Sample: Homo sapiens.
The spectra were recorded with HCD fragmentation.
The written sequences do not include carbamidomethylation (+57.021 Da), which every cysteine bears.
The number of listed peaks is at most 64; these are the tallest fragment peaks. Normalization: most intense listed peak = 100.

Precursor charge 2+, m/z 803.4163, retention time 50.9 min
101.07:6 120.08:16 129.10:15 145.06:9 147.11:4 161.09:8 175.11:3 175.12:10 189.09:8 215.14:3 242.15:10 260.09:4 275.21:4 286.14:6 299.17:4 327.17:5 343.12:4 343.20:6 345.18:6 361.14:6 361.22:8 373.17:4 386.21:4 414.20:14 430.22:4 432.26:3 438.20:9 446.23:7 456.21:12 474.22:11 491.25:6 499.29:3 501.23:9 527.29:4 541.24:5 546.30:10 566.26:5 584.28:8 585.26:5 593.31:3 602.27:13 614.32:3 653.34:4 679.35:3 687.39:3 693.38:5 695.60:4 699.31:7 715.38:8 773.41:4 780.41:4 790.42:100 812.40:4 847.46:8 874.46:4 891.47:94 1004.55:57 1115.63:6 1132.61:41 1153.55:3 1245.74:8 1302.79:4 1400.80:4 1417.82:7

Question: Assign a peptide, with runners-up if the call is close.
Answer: TSN[Deamidated]GLQITPFGQSVR (high)

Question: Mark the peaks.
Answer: 101.07 (immonium Q), 120.08 (immonium F), 161.09 (a2), 175.12 (y1), 189.09 (b2), 215.14 (internal IT), 242.15 (internal LQ), 260.09 (internal SN[Deamidated]G), 286.14 (internal N[Deamidated]GL), 299.17 (internal GLQ), 343.12 (b4-H2O), 343.20 (internal QIT), 361.14 (b4), 361.22 (y3), 373.17 (internal SN[Deamidated]GL), 414.20 (internal N[Deamidated]GLQ), 456.21 (b5-H2O), 474.22 (b5), 546.30 (y5), 602.27 (b6), 790.42 (y7), 891.47 (y8), 1004.55 (y9), 1132.61 (y10)